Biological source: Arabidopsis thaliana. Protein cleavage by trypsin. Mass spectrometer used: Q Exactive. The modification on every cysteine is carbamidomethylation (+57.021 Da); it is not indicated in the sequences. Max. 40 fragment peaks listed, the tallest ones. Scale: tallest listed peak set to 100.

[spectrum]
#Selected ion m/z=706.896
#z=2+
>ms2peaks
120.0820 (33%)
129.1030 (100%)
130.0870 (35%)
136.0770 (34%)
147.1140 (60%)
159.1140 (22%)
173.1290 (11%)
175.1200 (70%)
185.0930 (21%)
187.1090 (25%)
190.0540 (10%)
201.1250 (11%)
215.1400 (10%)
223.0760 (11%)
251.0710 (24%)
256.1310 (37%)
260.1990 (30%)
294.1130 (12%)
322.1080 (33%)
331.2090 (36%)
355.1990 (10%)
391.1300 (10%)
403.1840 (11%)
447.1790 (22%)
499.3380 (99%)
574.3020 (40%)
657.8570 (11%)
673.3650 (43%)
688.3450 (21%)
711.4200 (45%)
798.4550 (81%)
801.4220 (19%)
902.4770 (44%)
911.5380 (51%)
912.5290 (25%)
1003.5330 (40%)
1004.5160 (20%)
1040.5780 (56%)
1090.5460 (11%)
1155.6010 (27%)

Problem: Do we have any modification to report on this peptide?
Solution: Nope.

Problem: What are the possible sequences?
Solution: VSSVEISPDPVKR
How sure: 99%
Competing matches: none

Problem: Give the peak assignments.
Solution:
175.1200	y1
499.3380	y4
711.4200	y6
798.4550	y7
911.5380	y8
1040.5780	y9
187.1090	b2
256.1310	b3-18
355.1990	b4-18
159.1140	a2
403.1840	int(SSVE)

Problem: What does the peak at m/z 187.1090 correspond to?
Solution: Ion b2 is the peak at m/z 187.1090: the first 2 residues (VS), charge 1+.